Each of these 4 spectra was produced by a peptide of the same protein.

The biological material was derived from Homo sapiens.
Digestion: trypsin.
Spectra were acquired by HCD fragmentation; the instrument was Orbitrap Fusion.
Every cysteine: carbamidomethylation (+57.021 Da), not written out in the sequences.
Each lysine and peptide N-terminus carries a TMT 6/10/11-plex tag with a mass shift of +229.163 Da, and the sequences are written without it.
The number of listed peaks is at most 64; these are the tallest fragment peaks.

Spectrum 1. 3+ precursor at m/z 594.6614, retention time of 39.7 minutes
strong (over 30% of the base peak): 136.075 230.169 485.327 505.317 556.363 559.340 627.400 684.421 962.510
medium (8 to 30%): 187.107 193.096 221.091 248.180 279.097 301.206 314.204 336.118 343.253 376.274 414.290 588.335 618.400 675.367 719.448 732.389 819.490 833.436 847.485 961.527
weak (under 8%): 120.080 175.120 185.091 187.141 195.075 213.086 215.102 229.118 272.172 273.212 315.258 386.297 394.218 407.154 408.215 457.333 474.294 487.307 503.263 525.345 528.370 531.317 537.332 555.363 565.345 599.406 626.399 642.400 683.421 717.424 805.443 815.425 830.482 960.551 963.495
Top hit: IMGGSGTETTLEK
Conf.: very high, 99%
Other possibilities: none found
Marked peaks: y2 = 505.317 | cleaved tag = 230.169 | y1 = 376.274 | y3 = 618.400 | b6 = 732.389 | b1 = 343.253 | b7 = 833.436 | b4 = 588.335 | b5 = 675.367 | y4 = 719.448 | b7-H2O = 815.425 | a1 = 315.258 | b2 = 474.294 | b3 = 531.317 | y2-H2O = 487.307 | a7 = 805.443

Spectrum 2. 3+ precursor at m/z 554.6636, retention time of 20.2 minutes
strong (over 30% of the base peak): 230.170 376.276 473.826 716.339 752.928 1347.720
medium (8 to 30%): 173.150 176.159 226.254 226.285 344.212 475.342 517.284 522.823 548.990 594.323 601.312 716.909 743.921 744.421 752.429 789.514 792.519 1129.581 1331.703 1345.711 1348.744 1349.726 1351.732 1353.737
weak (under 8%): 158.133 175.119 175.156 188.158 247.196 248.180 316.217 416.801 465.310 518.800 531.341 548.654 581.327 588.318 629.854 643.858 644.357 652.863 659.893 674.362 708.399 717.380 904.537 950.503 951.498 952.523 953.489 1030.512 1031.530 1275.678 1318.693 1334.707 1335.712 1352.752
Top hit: NQEDNKVK
Conf.: very high, 99%
Other possibilities: none found
Marked peaks: cleaved tag = 230.170 | y4++ = 473.826 | y1 = 376.276 | b4 = 716.339 | b1 = 344.212 | prec-NH3+++ = 548.990 | b6++ = 594.323 | y5-NH3++ = 522.823 | y2 = 475.342 | b3 = 601.312 | y7++ = 659.893 | y5++ = 531.341 | prec-H2O+++ = 548.654 | y4-NH3++ = 465.310 | a1 = 316.217 | b7++ isotope = 644.357 | b7++ = 643.858 | y3++ = 416.801

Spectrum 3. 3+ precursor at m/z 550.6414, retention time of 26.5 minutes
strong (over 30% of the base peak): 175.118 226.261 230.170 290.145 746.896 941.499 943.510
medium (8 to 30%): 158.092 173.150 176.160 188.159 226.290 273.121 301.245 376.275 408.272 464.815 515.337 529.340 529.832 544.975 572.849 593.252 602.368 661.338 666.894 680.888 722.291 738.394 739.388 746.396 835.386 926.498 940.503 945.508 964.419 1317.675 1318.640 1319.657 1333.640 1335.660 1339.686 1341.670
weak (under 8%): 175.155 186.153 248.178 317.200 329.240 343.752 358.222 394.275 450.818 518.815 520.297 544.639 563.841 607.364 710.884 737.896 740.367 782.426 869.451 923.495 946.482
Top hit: VKELESSEDR
Conf.: very high, 99%
Other possibilities: none found
Marked peaks: cleaved tag = 230.170 | y1 = 175.118 | y2 = 290.145 | b3++ = 408.272 | b9++ = 738.394 | y1-NH3 = 158.092 | b5++ = 529.340 | b8++ = 680.888 | y5 = 593.252 | y2-NH3 = 273.121 | b6++ = 572.849 | y7 = 835.386 | a1 = 301.245 | y8 = 964.419 | y6 = 722.291 | y9++ = 661.338 | prec-NH3+++ = 544.975 | b4++ = 464.815 | b1 = 329.240 | b2++ = 343.752 | prec-H2O+++ = 544.639 | b6-H2O++ = 563.841 | b7-H2O++ = 607.364

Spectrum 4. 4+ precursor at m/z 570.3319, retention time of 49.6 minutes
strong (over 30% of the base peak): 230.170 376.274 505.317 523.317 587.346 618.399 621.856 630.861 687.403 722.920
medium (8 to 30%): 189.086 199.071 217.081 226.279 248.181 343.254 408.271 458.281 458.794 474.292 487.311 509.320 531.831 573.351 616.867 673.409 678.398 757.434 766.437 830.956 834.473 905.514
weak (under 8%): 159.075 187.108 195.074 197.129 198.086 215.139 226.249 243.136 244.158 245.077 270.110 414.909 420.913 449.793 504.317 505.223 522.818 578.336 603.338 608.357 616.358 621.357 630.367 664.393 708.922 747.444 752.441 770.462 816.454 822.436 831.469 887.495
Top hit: LDKTEQSLASELEK
Conf.: very high, 99%
Other possibilities: none found
Marked peaks: b7++ = 630.861 | y2 = 505.317 | y1 = 376.274 | b6++ = 587.346 | b7-H2O++ = 621.856 | b5++ = 523.317 | y3 = 618.399 | cleaved tag = 230.170 | b8++ = 687.403 | b9++ = 722.920 | b10-H2O++ = 757.434 | b1 = 343.254 | y5 = 834.473 | b4++ = 458.794 | internal SE = 217.081 | b10++ = 766.437 | b8-H2O++ = 678.398 | y2-H2O = 487.311 | b2 = 458.281 | b11++ = 830.956 | b3++ = 408.271 | internal SE-CO = 189.086 | internal SE-H2O = 199.071 | y6 = 905.514 | y4 = 747.444 | y2-H2O++ = 244.158 | b4-H2O++ = 449.793 | b11-NH3++ = 822.436 | b12++ = 887.495 | internal AS = 159.075 | b6-H2O++ = 578.336

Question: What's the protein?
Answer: Leucine zipper protein 1 (LUZP1, Q86V48).

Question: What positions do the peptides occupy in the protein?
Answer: VKELESSEDR (162-171), LDKTEQSLASELEK (172-185), NQEDNKVK (282-289), IMGGSGTETTLEK (768-780).

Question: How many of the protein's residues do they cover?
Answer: Together they cover 45 out of 1076 residues (4%).